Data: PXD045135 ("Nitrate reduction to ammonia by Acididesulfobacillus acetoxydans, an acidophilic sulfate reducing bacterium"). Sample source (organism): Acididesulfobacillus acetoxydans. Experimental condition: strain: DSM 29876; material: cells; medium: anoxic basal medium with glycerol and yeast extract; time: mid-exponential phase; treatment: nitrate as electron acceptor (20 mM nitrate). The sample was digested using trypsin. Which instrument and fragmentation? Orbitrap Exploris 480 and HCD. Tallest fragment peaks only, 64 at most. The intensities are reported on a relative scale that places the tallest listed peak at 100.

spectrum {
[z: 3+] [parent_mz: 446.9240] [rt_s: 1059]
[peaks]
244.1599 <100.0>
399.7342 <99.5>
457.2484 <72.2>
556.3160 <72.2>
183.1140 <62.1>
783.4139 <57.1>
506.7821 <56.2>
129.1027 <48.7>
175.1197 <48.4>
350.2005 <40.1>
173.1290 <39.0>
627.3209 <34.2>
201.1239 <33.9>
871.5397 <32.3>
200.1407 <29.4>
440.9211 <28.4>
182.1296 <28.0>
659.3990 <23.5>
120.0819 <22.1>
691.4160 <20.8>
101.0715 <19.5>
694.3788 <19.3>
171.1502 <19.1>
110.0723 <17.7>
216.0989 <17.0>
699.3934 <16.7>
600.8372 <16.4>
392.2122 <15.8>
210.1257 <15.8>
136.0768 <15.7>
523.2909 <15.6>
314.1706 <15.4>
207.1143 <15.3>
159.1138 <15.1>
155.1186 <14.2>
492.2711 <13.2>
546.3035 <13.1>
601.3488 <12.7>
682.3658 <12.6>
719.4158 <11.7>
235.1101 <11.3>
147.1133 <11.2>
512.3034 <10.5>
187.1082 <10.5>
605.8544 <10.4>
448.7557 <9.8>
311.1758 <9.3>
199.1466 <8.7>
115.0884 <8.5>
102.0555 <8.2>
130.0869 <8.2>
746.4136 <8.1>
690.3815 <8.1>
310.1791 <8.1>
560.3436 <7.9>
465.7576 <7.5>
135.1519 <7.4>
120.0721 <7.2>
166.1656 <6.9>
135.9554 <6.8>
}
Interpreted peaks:
m/z 175.1197: y1 +R
m/z 244.1599: y4^2 +VRG
m/z 699.3934: y6 +PD
m/z 350.2005: y6^2
m/z 399.7342: y7^2 +V
m/z 457.2484: y8^2 +D
m/z 506.7821: y9^2 +V
m/z 556.3160: y10^2 +V
m/z 605.8544: y11^2 +V
m/z 682.3658: y6-17
m/z 210.1257: b2-18
m/z 310.1791: b3-17
m/z 523.2909: b5-18
m/z 719.4158: b7-18
m/z 101.0715: a1
m/z 200.1407: a2
m/z 440.9211: precursor-18^3
m/z 171.1502: internal VV-28
m/z 199.1466: internal VV
m/z 314.1706: internal VVD
Hits:
1. QVVVDVPDVRGR [firm, 99%]
Modified residues: none; Formula: C57H99N19O18; Matched intensity: 49%